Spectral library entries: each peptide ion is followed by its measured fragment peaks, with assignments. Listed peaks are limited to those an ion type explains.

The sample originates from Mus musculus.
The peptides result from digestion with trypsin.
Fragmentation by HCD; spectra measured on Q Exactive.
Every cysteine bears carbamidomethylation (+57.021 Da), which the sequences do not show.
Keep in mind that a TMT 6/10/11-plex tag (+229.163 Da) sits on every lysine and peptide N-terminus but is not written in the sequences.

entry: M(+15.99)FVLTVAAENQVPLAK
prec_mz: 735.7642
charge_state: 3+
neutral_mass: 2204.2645
#;Ion m/z;Int.;label
1;101.071;6;immonium Q
2;102.055;4;immonium E
3;104.053;6;immonium M
4;120.081;18;immonium F
5;230.170;89;whole tag
6;329.228;4;y(4)^2
7;376.276;43;y(1)
8;377.205;4;b(1)
9;447.313;29;y(2)
10;524.273;4;b(2)
11;559.344;8;b(3)-64
12;560.397;12;y(3)
13;623.342;10;b(3)
14;657.450;100;y(4)
15;672.428;8;b(4)-64
16;756.518;8;y(5)
17;773.476;8;b(5)-64
18;819.463;16;b(5)-18
19;837.473;18;b(5)
20;872.543;4;b(6)-64
21;918.533;7;b(6)-18
22;936.541;7;b(6)
23;943.581;6;b(7)-64
24;1007.581;10;b(7)
25;1078.617;4;b(8)
Estimated probability: 99%

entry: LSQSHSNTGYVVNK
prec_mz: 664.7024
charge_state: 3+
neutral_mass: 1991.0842
#;Ion m/z;Int.;label
1;110.072;100;immonium H
2;136.076;19;immonium Y
3;197.104;3;internal SH-28
4;225.098;9;internal SH
5;230.170;83;whole tag
6;315.260;3;a(1)
7;343.255;7;b(1)
8;376.275;42;y(1)
9;382.716;11;b(5)-18^2
10;391.721;23;b(5)^2
11;426.232;21;b(6)-18^2
12;430.287;15;b(2)
13;435.238;30;b(6)^2
14;473.291;16;y(2)-17
15;483.254;14;b(7)-18^2
16;490.319;73;y(2)
17;492.259;29;b(7)^2
18;533.778;22;b(8)-18^2
19;542.783;12;b(8)^2
20;558.345;34;b(3)
21;562.289;36;b(9)-18^2
22;571.294;40;b(9)^2
23;589.387;81;y(3)
24;617.383;18;a(4)
25;627.366;17;b(4)-18
26;645.377;70;b(4)
27;652.824;16;b(10)^2
28;688.456;42;y(4)
29;754.441;9;a(5)
30;782.438;24;b(5)
31;851.518;12;y(5)
32;908.540;18;y(6)
33;1009.588;10;y(7)
34;1123.632;4;y(8)
Estimated probability: 99%

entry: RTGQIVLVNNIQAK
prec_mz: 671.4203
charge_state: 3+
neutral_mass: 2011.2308
#;Ion m/z;Int.;label
1;229.093;8;internal NN
2;230.170;95;whole tag
3;328.162;7;internal VNN
4;336.703;15;b(4)^2
5;376.276;91;y(1)
6;393.245;32;b(5)^2
7;442.779;100;b(6)^2
8;447.313;84;y(2)
9;499.322;89;b(7)^2
10;548.856;33;b(8)^2
11;557.362;13;y(3)-18
12;558.345;29;y(3)-17
13;575.372;89;y(3)
14;605.877;58;b(9)^2
15;654.386;8;b(4)-18
16;655.374;14;b(4)-17
17;662.899;41;b(10)^2
18;688.456;19;y(4)
19;719.441;8;b(11)^2
20;757.488;19;a(5)
21;768.456;15;b(5)-17
22;785.484;18;b(5)
23;802.499;17;y(5)
24;856.558;21;a(6)
25;867.524;12;b(6)-17
26;884.551;30;b(6)
27;916.542;21;y(6)
28;969.641;30;a(7)
29;997.635;29;b(7)
30;1015.609;7;y(7)
31;1068.710;13;a(8)
32;1096.706;9;b(8)
33;1210.746;9;b(9)
34;1324.789;15;b(10)
Estimated probability: 99%

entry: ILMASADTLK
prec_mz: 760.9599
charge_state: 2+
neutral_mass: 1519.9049
#;Ion m/z;Int.;label
1;230.170;100;whole tag
2;315.259;28;a(1)
3;343.254;45;b(1)
4;376.276;36;y(1)
5;428.343;3;a(2)
6;456.338;28;b(2)
7;489.360;9;y(2)
8;559.384;2;a(3)
9;587.379;19;b(3)
10;590.407;25;y(3)
11;630.421;2;a(4)
12;658.416;11;b(4)
13;705.434;7;y(4)
14;745.448;7;b(5)
15;751.953;3;p-18^2
16;776.471;6;y(5)
17;798.474;2;b(6)-18
18;816.486;2;b(6)
19;863.504;10;y(6)
20;931.512;13;b(7)
21;934.541;11;y(7)
22;1014.545;2;b(8)-18
23;1032.561;5;b(8)
24;1065.580;12;y(8)
25;1145.647;3;b(9)
26;1178.665;13;y(9)
Estimated probability: 99%

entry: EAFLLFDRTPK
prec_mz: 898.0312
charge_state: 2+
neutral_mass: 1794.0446
#;Ion m/z;Int.;label
1;120.081;6;immonium F
2;219.113;5;internal AF
3;230.170;100;whole tag
4;331.218;24;a(1)
5;359.213;43;b(1)
6;376.275;18;y(1)
7;402.255;9;a(2)
8;430.250;39;b(2)
9;473.328;49;y(2)
10;549.323;12;a(3)
11;574.376;12;y(3)
12;577.318;44;b(3)
13;611.345;6;b(8)^2
14;662.408;6;a(4)
15;690.402;38;b(4)
16;713.451;10;y(4)-17
17;718.927;8;y(10)^2
18;730.477;42;y(4)
19;803.486;25;b(5)
20;828.477;4;y(5)-17
21;845.504;5;y(5)
22;889.023;6;p-18^2
23;889.517;24;p-17^2
24;950.555;8;b(6)
25;975.546;7;y(6)-17
26;992.572;7;y(6)
27;1065.582;21;b(7)
28;1105.653;7;y(7)
29;1204.653;4;b(8)-17
30;1218.741;7;y(8)
31;1221.681;4;b(8)
32;1365.807;7;y(9)
33;1436.846;9;y(10)
Estimated probability: 99%